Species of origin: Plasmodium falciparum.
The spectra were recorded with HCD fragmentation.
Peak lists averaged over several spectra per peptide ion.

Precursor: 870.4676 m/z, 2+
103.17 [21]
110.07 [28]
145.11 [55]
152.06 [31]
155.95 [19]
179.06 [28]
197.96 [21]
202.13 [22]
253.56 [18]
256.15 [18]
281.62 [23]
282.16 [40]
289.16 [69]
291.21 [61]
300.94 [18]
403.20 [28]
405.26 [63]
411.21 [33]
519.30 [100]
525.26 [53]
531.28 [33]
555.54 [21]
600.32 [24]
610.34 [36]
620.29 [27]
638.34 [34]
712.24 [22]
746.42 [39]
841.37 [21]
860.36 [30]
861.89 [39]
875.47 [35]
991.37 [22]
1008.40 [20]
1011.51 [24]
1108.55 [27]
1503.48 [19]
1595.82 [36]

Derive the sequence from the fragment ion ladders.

The precursor ion at m/z 870.4676 carries charge 2+, so its neutral mass is 1738.921 Da.

y series, read from the C-terminus, starting from water plus a proton (19.018):
y1 291.21: +272.19 = K(+144.10)
y2 405.26: +114.05 = N
y3 519.30: +114.04 = N
y5 746.42: +227.12 = a gap that could be A + R, or L/I + N, or Q + V
y6 875.47: +129.05 = E
Gap from the last y ion to MH+: 864.46 = an unassigned stretch

Series: b; read from: N-terminus; start: a proton (1.007):
b1 282.16: +281.15 = H with the terminal +144.10
b2 411.21: +129.05 = E
b3 525.26: +114.05 = N
b4 638.34: +113.08 = L/I
b? 1108.55: +470.21 = an unassigned stretch

Across the two ladders, b 638.34 to the complement of y 875.47: 227.13 = a gap that could be A + R, or L/I + N, or Q + V
Across the two ladders, b 1108.55 to the complement of y 746.42: 114.03 = N
Across the two ladders, b 1108.55 to the complement of y 519.30: 113.09 = L/I

Together the steps give [iTRAQ4plex]-HENL[227.13 Da]ENLNNK[iTRAQ4plex], with each open stretch written as its mass. Any L could be I.

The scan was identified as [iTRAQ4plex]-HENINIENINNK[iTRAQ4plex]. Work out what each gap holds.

Gap 227.13 -> NI (227.127)
Peptide mass: 1738.921 Da (calculated).

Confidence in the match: very high, 99%
Annotation: 519.30 = y3, 405.26 = y2, 291.21 = y1, 145.11 = intact tag, 525.26 = b3, 282.16 = b1, 746.42 = y5, 610.34 = a4, 875.47 = y6, 638.34 = b4, 411.21 = b2, 110.07 = imm H, 1108.55 = b8